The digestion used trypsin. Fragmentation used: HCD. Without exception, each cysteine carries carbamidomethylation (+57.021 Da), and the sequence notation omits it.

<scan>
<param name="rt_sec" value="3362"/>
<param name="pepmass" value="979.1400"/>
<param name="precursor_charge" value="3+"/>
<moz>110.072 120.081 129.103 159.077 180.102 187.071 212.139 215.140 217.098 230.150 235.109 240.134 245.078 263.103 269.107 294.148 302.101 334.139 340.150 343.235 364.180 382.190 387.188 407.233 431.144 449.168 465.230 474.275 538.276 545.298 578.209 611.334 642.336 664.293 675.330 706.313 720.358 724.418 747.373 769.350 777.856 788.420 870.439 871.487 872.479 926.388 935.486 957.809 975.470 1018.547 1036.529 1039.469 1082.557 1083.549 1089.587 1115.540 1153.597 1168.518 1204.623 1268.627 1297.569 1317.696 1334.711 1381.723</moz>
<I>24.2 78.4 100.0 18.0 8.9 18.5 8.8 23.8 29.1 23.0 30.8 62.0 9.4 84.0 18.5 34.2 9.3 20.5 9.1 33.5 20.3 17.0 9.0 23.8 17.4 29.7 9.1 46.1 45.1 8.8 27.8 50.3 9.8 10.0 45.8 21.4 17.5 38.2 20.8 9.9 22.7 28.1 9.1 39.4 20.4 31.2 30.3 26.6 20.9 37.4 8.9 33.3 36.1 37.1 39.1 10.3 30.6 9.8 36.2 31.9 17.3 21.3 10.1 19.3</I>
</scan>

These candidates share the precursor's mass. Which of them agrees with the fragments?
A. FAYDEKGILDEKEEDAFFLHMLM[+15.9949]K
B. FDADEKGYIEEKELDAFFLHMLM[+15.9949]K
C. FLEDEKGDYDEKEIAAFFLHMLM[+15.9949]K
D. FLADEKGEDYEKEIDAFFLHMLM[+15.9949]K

The answer is FDADEKGYIEEKELDAFFLHMLM[+15.9949]K, option B. Matches (b and y ions) = 9 for A, 21 for B, 8 for C and 13 for D.

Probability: 99%
Peaks accounted for:
mz,ion
110.07,Imm-H
120.08,Imm-F
129.10,y(1)-18
159.08,DA-28 internal
187.07,DA internal
230.15,y(2)-64
235.11,a(2)
245.08,DE internal
263.10,b(2)
269.11,HM internal
294.15,y(2)
302.10,DAD internal
334.14,b(3)
343.24,y(3)-64
382.19,LHM internal
387.19,EEK internal
407.23,y(3)
431.14,DADE internal
449.17,b(4)
474.28,y(4)-64
538.28,y(4)
578.21,b(5)
611.33,y(5)-64
675.33,y(5)
706.31,b(6)
724.42,y(6)-64
747.37,y(12)-17(2+)
769.35,b(13)-17(2+)
777.86,b(13)(2+)
788.42,y(6)
871.49,y(7)-64
926.39,b(8)
935.49,y(7)
957.81,p-64(3+)
1039.47,b(9)
1082.56,y(8)
1083.55,y(18)-64(2+)
1089.59,y(9)-64
1115.54,y(18)(2+)
1153.60,y(9)
1168.52,b(10)
1204.62,y(10)-64
1268.63,y(10)
1297.57,b(11)
1381.72,y(11)